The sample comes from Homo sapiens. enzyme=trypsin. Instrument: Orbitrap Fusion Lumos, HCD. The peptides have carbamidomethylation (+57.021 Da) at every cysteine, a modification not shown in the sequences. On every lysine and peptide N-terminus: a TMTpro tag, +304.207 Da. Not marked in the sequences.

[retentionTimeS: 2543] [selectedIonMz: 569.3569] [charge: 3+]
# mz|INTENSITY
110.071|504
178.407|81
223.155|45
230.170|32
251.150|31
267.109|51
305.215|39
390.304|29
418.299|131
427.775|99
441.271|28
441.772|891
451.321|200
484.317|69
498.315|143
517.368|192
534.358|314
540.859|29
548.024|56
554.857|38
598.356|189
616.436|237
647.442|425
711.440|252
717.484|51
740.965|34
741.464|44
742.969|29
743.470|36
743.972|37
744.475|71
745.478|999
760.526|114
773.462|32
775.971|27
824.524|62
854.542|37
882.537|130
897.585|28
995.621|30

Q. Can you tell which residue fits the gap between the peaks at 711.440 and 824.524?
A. Taking the difference yields 113.084, in agreement with leucine or isoleucine (L/I), residue mass 113.084.

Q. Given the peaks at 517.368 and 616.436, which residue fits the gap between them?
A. Between the peaks lies a gap of 99.068, matching valine (V), for which the residue mass is 99.068.

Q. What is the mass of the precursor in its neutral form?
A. With 1.00728 as the proton mass, (m/z − 1.00728) × 3 = 1705.049 Da.

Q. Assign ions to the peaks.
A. 745.48 -> b4, 441.77 -> b5++, 110.07 -> immonium H, 647.44 -> y3-CH4SO, 534.36 -> y2-CH4SO, 711.44 -> y3, 616.44 -> b3, 451.32 -> y1, 517.37 -> b2, 598.36 -> y2, 498.32 -> b6++, 418.30 -> b1, 882.54 -> b5, 760.53 -> y4-CH4SO, 824.52 -> y4, 548.02 -> precursor-CH4SO+++, 267.11 -> internal EH, 717.48 -> a4, 223.16 -> internal HI-CO, 305.22 -> cleaved tag, 554.86 -> b7++, 854.54 -> a5, 251.15 -> internal HI, 995.62 -> b6, 390.30 -> a1, 897.59 -> y5-CH4SO

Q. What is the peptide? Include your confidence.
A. IVVEHIIM[Oxidation]K, 0.99

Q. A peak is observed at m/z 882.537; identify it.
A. What appears at m/z 882.537 is b5, namely the first 5 residues (IVVEH), charge 1+.